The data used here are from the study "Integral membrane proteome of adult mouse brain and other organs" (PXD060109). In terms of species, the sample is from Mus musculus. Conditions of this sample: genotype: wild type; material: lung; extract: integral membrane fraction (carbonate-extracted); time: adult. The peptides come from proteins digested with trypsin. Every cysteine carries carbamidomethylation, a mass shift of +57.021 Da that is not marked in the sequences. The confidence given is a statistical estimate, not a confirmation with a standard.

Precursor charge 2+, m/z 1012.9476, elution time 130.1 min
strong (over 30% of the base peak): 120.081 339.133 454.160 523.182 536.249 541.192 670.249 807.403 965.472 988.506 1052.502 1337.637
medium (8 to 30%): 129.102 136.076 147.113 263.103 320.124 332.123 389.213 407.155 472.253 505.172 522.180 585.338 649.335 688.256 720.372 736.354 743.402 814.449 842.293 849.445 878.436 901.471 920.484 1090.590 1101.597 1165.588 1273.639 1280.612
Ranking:
#1 (+27.99)-YFDSFGDLSSASAIM(+15.99)GNAK (prob. 90%)
Mods: formylation on the N-terminus and oxidation on M15
Molecular formula: C88H129N21O32S
Precursor error: -1.3 ppm
Share of listed intensity explained: 89%
Bond coverage: 15 of 18
Neutral mass: 2023.881 Da
Order not shown by the fragments: Y1-F2, G16-A18
Fragment matches: imm F at 120.081 | y1-H2O+ at 129.102 | imm Y at 136.076 | y1+ at 147.113 | FD internal at 263.103 | FGD internal at 320.124 | b2+ at 339.133 | y4+ at 389.213 | DSFG internal at 407.155 | b3+ at 454.160 | y5-CH4SO+ at 472.253 | b4-H2O+ at 523.182 | y5+ at 536.249 | b4+ at 541.192 | y6-CH4SO+ at 585.338 | y6+ at 649.335 | b5-H2O+ at 670.249 | b5+ at 688.256 | y7+ at 720.372 | y8-CH4SO+ at 743.402 | y8+ at 807.403 | b7-H2O+ at 842.293 | y9+ at 878.436 | y10-CH4SO+ at 901.471 | y10+ at 965.472 | y11-CH4SO+ at 988.506 | y11+ at 1052.502 | y12+ at 1165.588 | y14-CH4SO+ at 1273.639 | y13+ at 1280.612 | y14+ at 1337.637